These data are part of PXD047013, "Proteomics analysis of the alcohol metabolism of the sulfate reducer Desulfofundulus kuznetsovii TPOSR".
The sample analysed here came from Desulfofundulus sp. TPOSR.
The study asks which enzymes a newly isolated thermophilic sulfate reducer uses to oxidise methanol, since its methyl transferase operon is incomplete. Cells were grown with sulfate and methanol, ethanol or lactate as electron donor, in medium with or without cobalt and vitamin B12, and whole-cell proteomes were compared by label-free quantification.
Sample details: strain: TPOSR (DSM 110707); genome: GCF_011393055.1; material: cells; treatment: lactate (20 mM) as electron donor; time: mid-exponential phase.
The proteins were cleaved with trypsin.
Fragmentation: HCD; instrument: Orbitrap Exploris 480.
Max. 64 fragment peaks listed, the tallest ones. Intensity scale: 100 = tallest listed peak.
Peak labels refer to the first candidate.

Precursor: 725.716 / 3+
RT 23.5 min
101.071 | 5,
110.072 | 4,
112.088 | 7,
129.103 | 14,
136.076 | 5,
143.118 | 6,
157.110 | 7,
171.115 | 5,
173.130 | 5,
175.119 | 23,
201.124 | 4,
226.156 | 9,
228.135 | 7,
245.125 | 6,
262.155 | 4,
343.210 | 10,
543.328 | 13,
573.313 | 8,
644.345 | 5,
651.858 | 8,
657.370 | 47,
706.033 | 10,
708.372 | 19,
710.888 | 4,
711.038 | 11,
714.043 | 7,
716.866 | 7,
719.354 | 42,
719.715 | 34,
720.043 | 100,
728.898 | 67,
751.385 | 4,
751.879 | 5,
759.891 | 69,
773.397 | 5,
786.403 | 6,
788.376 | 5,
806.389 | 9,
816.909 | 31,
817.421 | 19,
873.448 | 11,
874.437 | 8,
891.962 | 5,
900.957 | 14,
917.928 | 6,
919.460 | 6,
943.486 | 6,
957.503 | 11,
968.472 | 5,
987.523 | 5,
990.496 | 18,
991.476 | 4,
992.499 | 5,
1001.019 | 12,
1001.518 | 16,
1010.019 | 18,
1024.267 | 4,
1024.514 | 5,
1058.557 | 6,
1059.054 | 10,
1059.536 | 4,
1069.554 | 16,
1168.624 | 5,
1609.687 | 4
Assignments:
  175.119 y1
  262.155 y2
  543.328 y5
  657.370 y6
  873.448 y8
  728.898 y14^2
  786.403 y15^2
  1010.019 y19^2
  719.354 b6
  806.389 b7
  919.460 b8
  990.496 b9
  651.858 b12^2
  759.891 b14^2
  816.909 b15^2
  900.957 b17^2
  957.503 b18^2
  1001.019 b19^2
  157.110 y1-H2O
  245.125 y2-NH3
  1069.554 y10-NH3
  1168.624 y11-NH3
  1001.518 y19-NH3^2
  788.376 b7-H2O
  751.385 b14-NH3^2
  891.962 b17-H2O^2
  992.499 b19-NH3^2
  719.715 p-H2O^3
  720.043 p-NH3^3
  143.118 int(AV-CO)
  171.115 int(AV)
  173.130 int(SL-CO)
  201.124 int(SL)
  228.135 int(NI)
  112.088 R-NH3 immonium
  136.076 Y immonium
Rank 1: RGYNIDSLAVGRTDNPAISR - secure
Cleavages seen: 12 of 19
Protein: Acetolactate synthase small subunit (SAMN02745219_01103, A0A1M6E5A2)
Order taken from the database: G2-I5, V10-R12, T13-D14, P16-A17